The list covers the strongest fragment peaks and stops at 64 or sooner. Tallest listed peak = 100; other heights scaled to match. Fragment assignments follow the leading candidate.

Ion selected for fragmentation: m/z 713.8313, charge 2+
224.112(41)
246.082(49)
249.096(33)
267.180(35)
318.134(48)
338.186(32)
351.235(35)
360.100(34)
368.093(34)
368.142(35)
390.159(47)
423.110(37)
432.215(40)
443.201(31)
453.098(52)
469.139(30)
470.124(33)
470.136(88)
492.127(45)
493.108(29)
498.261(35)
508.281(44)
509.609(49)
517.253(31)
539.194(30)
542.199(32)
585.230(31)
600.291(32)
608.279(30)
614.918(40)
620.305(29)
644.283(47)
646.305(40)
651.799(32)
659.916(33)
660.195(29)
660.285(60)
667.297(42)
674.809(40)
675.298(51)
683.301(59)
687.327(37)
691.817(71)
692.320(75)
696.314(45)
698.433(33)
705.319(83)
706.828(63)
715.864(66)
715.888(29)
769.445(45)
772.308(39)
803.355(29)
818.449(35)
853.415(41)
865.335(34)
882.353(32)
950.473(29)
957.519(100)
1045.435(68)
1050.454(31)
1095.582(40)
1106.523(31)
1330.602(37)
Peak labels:
* 508.281 = y4
* 772.308 = b7
* 705.319 = precursor-NH3^2
Peptide: PADDEMLFIYGR - 40%
Measured neutral mass: 1425.648 Da

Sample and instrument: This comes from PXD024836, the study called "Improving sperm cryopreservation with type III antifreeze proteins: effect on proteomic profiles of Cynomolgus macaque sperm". Sample conditions: organism: Macaca fascicularis; material: sperm. enzyme=trypsin. The measurements were made on timsTOF Pro.